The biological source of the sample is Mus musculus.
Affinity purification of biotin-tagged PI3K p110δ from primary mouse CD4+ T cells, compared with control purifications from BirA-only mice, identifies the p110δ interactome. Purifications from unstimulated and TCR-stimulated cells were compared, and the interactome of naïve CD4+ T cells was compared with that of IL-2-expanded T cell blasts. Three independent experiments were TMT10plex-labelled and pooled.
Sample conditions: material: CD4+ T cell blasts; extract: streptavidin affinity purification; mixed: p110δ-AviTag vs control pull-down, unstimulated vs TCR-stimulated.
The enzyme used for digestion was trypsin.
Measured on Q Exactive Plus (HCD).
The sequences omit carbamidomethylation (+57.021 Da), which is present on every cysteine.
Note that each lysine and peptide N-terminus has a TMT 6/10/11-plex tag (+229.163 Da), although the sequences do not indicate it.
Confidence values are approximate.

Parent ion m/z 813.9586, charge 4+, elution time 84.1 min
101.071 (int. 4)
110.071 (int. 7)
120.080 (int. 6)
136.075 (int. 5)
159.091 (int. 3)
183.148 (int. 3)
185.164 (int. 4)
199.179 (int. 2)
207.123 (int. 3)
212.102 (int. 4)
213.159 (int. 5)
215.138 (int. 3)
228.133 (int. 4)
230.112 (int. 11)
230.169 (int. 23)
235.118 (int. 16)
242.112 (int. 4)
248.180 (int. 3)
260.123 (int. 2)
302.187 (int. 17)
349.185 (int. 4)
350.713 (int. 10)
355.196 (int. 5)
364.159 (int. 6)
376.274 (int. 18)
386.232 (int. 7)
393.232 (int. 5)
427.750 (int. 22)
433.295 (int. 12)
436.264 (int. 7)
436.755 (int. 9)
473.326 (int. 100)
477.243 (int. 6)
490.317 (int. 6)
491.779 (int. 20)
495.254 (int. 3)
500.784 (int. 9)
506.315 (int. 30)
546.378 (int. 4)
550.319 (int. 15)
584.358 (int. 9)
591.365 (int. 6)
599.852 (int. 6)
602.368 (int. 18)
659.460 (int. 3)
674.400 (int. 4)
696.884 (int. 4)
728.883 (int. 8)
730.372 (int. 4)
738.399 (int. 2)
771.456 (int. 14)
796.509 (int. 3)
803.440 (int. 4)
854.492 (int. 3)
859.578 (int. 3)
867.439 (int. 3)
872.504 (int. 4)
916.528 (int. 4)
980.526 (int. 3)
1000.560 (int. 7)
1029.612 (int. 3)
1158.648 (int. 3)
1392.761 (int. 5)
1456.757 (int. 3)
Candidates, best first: {"YLPPATQVVLISATLPHEILEM[Oxidation]TNK": "firm, 99%"}
Elemental formula: C143[13C]8H248N32[15N]2O42S; Precursor mass error: -5.9 ppm; Share of listed intensity explained: 36%; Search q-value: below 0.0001; Neutral mass: 3251.805 Da
Fragment ions: 506.315 b2 | 230.169 intact tag | 376.274 y1 | 771.456 b5 | 728.883 y10++ | 1000.560 b7 | 110.071 imm(H) | 364.159 internal PHE | 477.243 internal LPHE | 591.365 y3 | 490.317 y2 | 1392.761 y10-CH4SO | 393.232 b1 | 136.075 imm(Y) | 916.528 y6-CH4SO | 872.504 b6 | 101.071 imm(Q) | 674.400 y4-CH4SO | 696.884 y10-CH4SO++ | 242.112 internal SAT-H2O | 803.440 y5-CH4SO | 1029.612 y7-CH4SO | 1158.648 y8-CH4SO | 854.492 b6-H2O | 980.526 y6 | 495.254 internal PPATQ | 1456.757 y10 | 867.439 y5 | 260.123 internal SAT | 738.399 y4